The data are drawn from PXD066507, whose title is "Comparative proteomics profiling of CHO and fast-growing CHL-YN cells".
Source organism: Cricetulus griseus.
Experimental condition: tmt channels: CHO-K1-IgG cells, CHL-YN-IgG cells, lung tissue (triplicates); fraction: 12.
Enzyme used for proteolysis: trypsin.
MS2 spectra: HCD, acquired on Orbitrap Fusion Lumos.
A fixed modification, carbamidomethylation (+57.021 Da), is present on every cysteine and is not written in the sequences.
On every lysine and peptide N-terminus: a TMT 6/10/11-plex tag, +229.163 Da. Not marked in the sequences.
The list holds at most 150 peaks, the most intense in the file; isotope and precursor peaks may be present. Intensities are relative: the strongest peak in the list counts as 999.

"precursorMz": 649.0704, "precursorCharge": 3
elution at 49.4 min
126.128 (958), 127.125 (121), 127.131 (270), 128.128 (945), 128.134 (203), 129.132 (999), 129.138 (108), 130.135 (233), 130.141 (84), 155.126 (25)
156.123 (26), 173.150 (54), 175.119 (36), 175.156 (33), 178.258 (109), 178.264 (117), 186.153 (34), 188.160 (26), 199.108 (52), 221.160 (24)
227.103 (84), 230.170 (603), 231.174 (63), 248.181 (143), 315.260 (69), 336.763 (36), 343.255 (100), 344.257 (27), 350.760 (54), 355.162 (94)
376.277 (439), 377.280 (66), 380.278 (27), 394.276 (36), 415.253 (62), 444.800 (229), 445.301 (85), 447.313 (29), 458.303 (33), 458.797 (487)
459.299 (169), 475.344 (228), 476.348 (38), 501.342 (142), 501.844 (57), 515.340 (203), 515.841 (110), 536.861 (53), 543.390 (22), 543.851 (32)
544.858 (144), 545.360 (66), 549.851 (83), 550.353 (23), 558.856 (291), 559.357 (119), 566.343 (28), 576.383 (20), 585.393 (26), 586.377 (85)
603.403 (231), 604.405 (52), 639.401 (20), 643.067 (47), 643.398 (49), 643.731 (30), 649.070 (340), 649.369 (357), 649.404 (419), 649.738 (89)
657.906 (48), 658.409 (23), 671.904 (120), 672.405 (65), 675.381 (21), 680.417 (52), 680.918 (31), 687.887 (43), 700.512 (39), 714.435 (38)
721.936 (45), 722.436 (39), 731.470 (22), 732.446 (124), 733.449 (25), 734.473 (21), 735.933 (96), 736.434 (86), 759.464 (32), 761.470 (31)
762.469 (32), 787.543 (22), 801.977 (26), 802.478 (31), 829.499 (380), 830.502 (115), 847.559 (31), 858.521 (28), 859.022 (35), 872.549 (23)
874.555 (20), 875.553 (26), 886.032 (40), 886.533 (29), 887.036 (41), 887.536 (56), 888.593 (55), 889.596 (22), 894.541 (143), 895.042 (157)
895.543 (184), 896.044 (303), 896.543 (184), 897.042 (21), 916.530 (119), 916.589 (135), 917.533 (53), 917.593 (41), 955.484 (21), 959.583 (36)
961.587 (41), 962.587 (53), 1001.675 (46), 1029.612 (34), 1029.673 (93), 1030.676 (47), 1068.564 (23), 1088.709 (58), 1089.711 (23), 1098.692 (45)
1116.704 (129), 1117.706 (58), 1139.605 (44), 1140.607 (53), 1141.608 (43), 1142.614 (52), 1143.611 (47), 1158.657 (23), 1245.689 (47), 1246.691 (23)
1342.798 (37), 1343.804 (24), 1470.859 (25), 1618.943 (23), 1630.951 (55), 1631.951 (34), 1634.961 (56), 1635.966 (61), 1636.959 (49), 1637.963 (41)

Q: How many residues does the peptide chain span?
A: The peptide has 11 residues.

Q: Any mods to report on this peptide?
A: Negative.

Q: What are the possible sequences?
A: LKSELSPEQVK
Reliability: 0.99

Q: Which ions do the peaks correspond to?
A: {"126.128": "reporter", "127.125": "reporter", "127.131": "reporter", "128.128": "reporter", "128.134": "reporter", "129.132": "reporter", "129.138": "reporter", "130.135": "reporter", "130.141": "reporter", "199.108": "internal PE-CO", "227.103": "internal PE", "230.170": "cleaved tag", "231.174": "cleaved tag isotope", "315.260": "a1", "343.255": "b1", "344.257": "b1 isotope", "350.760": "b2++", "355.162": "internal PEQ", "376.277": "y1", "377.280": "y1 isotope", "394.276": "b3++", "415.253": "y5++", "445.301": "internal KS", "458.797": "b4++", "459.299": "b4++ isotope", "475.344": "y2", "476.348": "y2 isotope", "515.340": "b5++", "515.841": "b5++ isotope", "549.851": "b6-H2O++", "550.353": "b6-H2O++ isotope", "558.856": "b6++", "559.357": "b6++ isotope", "585.393": "y3-H2O", "586.377": "y3-NH3", "603.403": "y3", "604.405": "y3 isotope", "643.067": "precursor-H2O+++", "643.398": "precursor-H2O+++ isotope", "643.731": "precursor-H2O+++ 2nd isotope", "649.070": "precursor+++", "649.404": "precursor+++ isotope", "649.738": "precursor+++ 2nd isotope", "671.904": "b8++", "672.405": "b8++ isotope", "700.512": "b2", "714.435": "y4-H2O", "732.446": "y4", "733.449": "y4 isotope", "735.933": "b9++", "736.434": "b9++ isotope", "787.543": "b3", "801.977": "y10++", "802.478": "y10++ isotope", "829.499": "y5", "830.502": "y5 isotope", "888.593": "a4", "889.596": "a4 isotope", "916.530": "y6", "916.589": "b4", "917.533": "y6 isotope", "917.593": "b4 isotope", "1001.675": "a5", "1029.612": "y7", "1029.673": "b5", "1030.676": "b5 isotope", "1088.709": "a6", "1089.711": "a6 isotope", "1098.692": "b6-H2O", "1116.704": "b6", "1117.706": "b6 isotope", "1158.657": "y8", "1245.689": "y9", "1246.691": "y9 isotope", "1342.798": "b8", "1343.804": "b8 isotope", "1470.859": "b9"}

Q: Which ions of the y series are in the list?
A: y1, y2, y3, y4, y5, y6, y7, y8, y9 and y10.

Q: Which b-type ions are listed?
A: b1, b2, b3, b4, b5, b6, b8 and b9.

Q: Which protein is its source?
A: Serine/arginine repetitive matrix protein 2 (I79_022432, G3IFB0), residues 1132 to 1142 (not unique: other genes encoding it, 1).